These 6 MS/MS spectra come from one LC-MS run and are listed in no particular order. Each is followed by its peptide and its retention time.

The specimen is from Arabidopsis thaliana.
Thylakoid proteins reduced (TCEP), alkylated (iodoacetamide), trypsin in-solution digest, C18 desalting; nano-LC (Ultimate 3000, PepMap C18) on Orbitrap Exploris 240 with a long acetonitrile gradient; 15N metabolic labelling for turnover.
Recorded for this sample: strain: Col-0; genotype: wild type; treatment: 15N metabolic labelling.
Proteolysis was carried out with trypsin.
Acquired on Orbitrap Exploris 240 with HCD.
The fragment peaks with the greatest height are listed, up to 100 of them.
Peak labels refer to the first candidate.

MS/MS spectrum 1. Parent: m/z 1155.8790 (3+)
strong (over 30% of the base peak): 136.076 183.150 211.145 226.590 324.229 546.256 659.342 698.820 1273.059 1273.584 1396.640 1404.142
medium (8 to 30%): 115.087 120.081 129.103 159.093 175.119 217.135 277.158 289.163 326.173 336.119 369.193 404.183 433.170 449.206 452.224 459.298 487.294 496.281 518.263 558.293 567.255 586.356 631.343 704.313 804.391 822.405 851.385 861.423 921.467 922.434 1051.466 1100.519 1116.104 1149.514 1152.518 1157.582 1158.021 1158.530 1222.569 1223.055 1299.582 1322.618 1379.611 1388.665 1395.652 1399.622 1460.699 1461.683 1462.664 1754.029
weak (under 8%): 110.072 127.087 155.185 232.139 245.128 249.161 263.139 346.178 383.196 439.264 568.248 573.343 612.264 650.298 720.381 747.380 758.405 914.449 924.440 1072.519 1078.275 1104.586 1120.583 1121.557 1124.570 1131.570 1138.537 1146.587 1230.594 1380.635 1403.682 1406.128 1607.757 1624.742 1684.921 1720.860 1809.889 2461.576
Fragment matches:
* 175.119 = y1
* 289.163 = y2
* 452.224 = y3
* 567.255 = y4
* 704.313 = y5
* 851.385 = y6
* 922.434 = y7
* 1051.466 = y8
* 1152.518 = y9
* 1299.582 = y10
* 650.298 = y10 2+
* 1396.640 = y11
* 698.820 = y11 2+
* 1100.519 = y20 2+
* 1158.021 = y21 2+
* 1273.059 = y23 2+
* 1322.618 = y24 2+
* 1404.142 = y25 2+
* 1460.699 = y26 2+
* 336.119 = b3
* 433.170 = b4
* 546.256 = b5
* 659.342 = b6
* 822.405 = b7
* 921.467 = b8
* 568.248 = y9-NH3 2+
* 1379.611 = y11-NH3
* 1149.514 = y21-NH3 2+
* 804.391 = b7-H2O
* 518.263 = a5
* 631.343 = a6
* 183.150 = int PL-CO
* 211.145 = int PL
* 217.135 = int PF-CO
* 245.128 = int PF
* 249.161 = int IY-CO
* 263.139 = int YV
* 277.158 = int IY
* 324.229 = int PLI
* 326.173 = int DPL
* 346.178 = int PFT
* 383.196 = int GDPL
* 449.206 = int FTEA
* 487.294 = int PLIY
* 110.072 = imm H
* 120.081 = imm F
* 136.076 = imm Y
* 1158.530 = y21 2+ isotope
Best hit: YGDPLIYVTEN[Deamidated]GFSTSGGPIPFTEAFHDYNR
Confidence: 98%
Alternative assignments: none close
Elution time: 82.8 minutes

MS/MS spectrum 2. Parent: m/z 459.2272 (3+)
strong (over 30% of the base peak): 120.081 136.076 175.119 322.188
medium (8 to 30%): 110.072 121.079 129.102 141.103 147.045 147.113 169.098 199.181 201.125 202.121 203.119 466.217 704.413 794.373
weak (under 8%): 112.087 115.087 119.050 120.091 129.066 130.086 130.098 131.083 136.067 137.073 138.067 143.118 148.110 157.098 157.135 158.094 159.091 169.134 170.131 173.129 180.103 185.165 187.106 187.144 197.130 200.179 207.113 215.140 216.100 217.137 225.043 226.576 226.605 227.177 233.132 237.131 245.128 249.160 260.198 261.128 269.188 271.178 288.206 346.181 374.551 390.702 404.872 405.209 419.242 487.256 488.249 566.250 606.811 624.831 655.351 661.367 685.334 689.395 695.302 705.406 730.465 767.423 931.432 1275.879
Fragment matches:
* 175.119 = y1
* 322.188 = y2
* 566.250 = y4
* 695.302 = y5
* 794.373 = y6
* 931.432 = y7
* 466.217 = y7 2+
* 606.811 = y10 2+
* 404.872 = y10 3+
* 261.128 = b2
* 158.094 = y1-NH3
* 233.132 = a2
* 141.103 = int PA-CO
* 169.098 = int PA
* 419.242 = int PALH
* 110.072 = imm H
* 112.087 = imm R-NH3
* 120.081 = imm F
* 136.076 = imm Y
* 405.209 = y10 3+ isotope
Best hit: YPALHVEEN[Deamidated]FR
Confidence: 99%
Alternative assignments: none close
Elution time: 34.6 minutes

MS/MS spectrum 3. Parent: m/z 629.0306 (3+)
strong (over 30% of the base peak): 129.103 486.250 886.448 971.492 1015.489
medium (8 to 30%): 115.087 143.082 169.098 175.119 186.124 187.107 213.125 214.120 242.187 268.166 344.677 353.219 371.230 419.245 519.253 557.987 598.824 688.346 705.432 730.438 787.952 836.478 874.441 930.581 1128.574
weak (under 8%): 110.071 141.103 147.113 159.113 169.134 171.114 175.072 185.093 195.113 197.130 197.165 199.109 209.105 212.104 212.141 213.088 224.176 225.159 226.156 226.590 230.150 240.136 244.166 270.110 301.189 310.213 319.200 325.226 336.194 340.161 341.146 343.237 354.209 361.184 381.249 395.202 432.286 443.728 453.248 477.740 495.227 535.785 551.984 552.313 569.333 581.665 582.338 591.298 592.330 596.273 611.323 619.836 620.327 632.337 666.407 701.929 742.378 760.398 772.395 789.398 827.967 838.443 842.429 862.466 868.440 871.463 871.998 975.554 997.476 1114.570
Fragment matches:
* 147.113 = y1
* 244.166 = y2
* 301.189 = y3
* 705.432 = y7
* 353.219 = y7 2+
* 930.581 = y9
* 666.407 = y13 2+
* 701.929 = y14 2+
* 730.438 = y15 2+
* 787.952 = y16 2+
* 836.478 = y17 2+
* 557.987 = y17 3+
* 871.998 = y18 2+
* 581.665 = y18 3+
* 143.082 = b2
* 214.120 = b3
* 129.103 = y1-H2O
* 226.156 = y2-H2O
* 827.967 = y17-NH3 2+
* 115.087 = a2
* 186.124 = a3
* 240.136 = int AAP
* 268.166 = int PIG
* 270.110 = int PDG
* 341.146 = int APDG
Best hit: AAAPDGATATKPKPPPIGPK
Confidence: 99%
Alternative assignments: none close
Elution time: 26.1 minutes

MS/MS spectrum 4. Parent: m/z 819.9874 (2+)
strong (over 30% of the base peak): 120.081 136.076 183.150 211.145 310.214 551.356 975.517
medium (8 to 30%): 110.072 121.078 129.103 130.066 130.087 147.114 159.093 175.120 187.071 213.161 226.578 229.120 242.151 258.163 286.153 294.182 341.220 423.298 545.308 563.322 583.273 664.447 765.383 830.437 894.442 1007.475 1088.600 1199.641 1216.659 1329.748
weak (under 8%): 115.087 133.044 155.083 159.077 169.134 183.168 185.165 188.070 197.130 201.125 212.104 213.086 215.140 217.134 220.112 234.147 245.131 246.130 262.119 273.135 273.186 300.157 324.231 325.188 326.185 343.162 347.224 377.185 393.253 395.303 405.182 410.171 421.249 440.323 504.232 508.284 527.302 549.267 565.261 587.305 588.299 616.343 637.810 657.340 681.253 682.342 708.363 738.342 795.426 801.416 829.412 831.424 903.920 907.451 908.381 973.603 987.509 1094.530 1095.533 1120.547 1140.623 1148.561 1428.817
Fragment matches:
* 147.114 = y1
* 294.182 = y2
* 393.253 = y3
* 508.284 = y4
* 708.363 = y6
* 765.383 = y7
* 975.517 = y9
* 1088.600 = y10
* 1216.659 = y11
* 1329.748 = y12
* 1428.817 = y13
* 211.145 = b2
* 310.214 = b3
* 423.298 = b4
* 551.356 = b5
* 664.447 = b6
* 129.103 = y1-H2O
* 130.087 = y1-NH3
* 1199.641 = y11-NH3
* 183.150 = a2
* 395.303 = a4
* 185.165 = int LV-CO
* 213.161 = int LV
* 242.151 = int LQ
* 324.231 = int IPI
* 341.220 = int VLQ
* 583.273 = int PIGAED
* 120.081 = imm F
Best hit: PLVLQIPIGAEDVFK
Confidence: 99%
Alternative assignments: none close
Elution time: 78.6 minutes

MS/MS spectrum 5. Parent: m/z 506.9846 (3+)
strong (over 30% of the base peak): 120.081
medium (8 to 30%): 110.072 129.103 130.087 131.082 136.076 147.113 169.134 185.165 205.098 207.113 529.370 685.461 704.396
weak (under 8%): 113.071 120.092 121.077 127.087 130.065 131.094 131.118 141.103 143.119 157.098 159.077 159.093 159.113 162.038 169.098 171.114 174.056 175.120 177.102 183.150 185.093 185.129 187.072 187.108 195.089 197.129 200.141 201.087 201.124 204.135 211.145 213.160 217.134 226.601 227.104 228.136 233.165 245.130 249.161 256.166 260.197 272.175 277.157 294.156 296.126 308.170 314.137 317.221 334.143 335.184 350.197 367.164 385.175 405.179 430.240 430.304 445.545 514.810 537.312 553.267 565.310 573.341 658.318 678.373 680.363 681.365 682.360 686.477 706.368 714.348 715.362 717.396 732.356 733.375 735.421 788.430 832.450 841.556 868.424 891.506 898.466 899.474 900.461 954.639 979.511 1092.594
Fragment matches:
* 147.113 = y1
* 260.197 = y2
* 317.221 = y3
* 159.113 = y3 2+
* 430.304 = y4
* 529.370 = y5
* 685.461 = y7
* 841.556 = y9
* 954.639 = y10
* 159.077 = b2
* 565.310 = b6
* 735.421 = b8
* 891.506 = b10
* 129.103 = y1-H2O
* 130.087 = y1-NH3
* 717.396 = b8-H2O
* 131.082 = a2
* 537.312 = a6
* 256.166 = int VGV
* 294.156 = int VGH
* 110.072 = imm H
Best hit: GTVGHIIGVGVVLGLK
Confidence: 99%
Alternative assignments: none close
Elution time: 54.5 minutes

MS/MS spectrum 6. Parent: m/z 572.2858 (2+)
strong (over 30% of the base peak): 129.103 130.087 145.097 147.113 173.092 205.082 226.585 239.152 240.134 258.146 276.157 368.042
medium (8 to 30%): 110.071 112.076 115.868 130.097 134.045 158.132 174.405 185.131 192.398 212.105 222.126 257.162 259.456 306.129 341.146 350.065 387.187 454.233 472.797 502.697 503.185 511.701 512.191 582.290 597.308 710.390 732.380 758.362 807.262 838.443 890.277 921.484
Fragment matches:
* 134.045 = y1
* 205.082 = y2
* 306.129 = y3
* 257.162 = b2
* 597.308 = b5
* 710.390 = b6
* 838.443 = b7
* 239.152 = b2-H2O
* 240.134 = b2-NH3
* 921.484 = b8-H2O
* 341.146 = int QPD
* 454.233 = int PDQL
* 582.290 = int PDQLQ
Best hit: KQPDQLQTAD
Confidence: 99%
Alternative assignments: none close
Elution time: 17.4 minutes